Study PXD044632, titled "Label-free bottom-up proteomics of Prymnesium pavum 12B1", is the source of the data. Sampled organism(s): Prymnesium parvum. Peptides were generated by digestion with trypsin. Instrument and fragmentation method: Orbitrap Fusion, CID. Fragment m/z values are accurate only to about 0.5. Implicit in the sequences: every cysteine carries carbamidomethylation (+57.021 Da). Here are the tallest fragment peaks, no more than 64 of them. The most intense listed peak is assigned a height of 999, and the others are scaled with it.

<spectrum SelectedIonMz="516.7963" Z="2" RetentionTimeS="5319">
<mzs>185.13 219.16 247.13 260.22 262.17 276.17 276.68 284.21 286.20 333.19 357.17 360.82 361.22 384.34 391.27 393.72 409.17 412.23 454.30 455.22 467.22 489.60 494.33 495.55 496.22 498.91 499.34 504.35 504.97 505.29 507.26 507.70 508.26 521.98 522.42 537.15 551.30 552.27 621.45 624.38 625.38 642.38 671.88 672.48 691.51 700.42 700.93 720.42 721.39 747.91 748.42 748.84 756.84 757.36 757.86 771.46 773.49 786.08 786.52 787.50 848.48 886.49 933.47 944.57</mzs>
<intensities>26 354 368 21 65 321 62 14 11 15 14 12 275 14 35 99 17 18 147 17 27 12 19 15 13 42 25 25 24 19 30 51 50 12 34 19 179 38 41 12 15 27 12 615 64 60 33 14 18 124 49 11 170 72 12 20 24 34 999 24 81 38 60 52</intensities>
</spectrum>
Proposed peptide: VFNPALMLK [99%]
Modifications: none
Monoisotopic mass: 1031.5838 Da
Precursor error: -5.5 ppm
Cleavages seen: 7 of 8
Protein: Sec16 Sec23-binding domain-containing protein (AB1Y20_015394, A0AB34K0E0)
Fragment annotation:
219.16 → a2
247.13 → b2
260.22 → y2
361.22 → b3
391.27 → y3
393.72 → y7^2
504.35 → y4
642.38 → b6
672.48 → y6
773.49 → b7
786.52 → y7
787.50 → y7 iso1
886.49 → b8
933.47 → y8